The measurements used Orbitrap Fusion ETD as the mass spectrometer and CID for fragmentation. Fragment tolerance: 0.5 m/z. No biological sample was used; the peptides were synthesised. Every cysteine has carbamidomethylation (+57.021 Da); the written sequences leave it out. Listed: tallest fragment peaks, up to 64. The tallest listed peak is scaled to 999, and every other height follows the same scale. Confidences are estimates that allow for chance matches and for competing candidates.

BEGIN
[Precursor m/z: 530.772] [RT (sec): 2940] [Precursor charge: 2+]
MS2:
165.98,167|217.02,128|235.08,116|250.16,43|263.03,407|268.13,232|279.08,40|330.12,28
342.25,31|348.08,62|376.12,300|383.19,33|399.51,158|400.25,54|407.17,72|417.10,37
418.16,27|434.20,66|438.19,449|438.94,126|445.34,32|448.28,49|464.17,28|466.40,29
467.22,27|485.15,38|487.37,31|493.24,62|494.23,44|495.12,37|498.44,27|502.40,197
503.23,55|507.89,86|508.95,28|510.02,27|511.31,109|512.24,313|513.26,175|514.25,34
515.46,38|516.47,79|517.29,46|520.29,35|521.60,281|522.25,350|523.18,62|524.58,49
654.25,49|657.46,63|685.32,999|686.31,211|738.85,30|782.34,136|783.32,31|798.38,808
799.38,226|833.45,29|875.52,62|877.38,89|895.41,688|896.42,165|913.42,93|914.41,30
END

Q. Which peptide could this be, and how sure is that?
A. {"FDIYDKLF": "99%"}

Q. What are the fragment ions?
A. 165.98 is y1 | 235.08 is a2 | 263.03 is b2 | 279.08 is y2 | 348.08 is a3 | 376.12 is b3 | 407.17 is y3 | 521.60 is precursor-H2O^2+ | 522.25 is y4 | 523.18 is y4 isotope | 654.25 is b5 | 685.32 is y5 | 686.31 is y5 isotope | 782.34 is b6 | 783.32 is b6 isotope | 798.38 is y6 | 799.38 is y6 isotope | 877.38 is b7-H2O | 895.41 is b7 | 913.42 is y7 | 914.41 is y7 isotope

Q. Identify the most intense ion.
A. The signal at m/z 685.32 corresponds to y5, namely the last 5 residues (YDKLF), charge 1+.

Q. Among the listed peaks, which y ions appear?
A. y1, y2, y3, y4, y5, y6 and y7.